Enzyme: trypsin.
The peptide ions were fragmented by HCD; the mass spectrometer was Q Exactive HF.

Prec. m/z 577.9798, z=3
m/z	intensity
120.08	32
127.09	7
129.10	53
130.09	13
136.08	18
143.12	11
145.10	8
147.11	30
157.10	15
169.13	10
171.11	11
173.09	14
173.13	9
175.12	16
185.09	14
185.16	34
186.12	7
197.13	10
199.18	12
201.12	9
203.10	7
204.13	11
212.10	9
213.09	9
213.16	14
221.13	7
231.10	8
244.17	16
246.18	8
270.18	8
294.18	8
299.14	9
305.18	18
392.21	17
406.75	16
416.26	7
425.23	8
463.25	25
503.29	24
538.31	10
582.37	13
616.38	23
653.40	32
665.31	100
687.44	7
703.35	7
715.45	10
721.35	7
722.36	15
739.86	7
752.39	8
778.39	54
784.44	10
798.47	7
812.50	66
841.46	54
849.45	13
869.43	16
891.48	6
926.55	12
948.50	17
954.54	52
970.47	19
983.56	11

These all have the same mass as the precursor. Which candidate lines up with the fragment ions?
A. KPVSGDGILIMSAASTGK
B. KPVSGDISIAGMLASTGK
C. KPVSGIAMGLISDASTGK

C
Matches (b and y ions) = 5 for A, 6 for B and 13 for C.

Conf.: 99%
Fragment matches: 147.11 [y1 +K]; 204.13 [y2 +G]; 305.18 [y3 +T]; 392.21 [y4 +S]; 463.25 [y5 +A]; 665.31 [y7 +SD]; 778.39 [y8 +I]; 891.48 [y9 +L]; 948.50 [y10 +G]; 653.40 [b7]; 784.44 [b8 +M]; 841.46 [b9 +G]; 954.54 [b10 +L]; 129.10 [y1-H2O]; 130.09 [y1-NH3]; 186.12 [y2-H2O]; 926.55 [a10]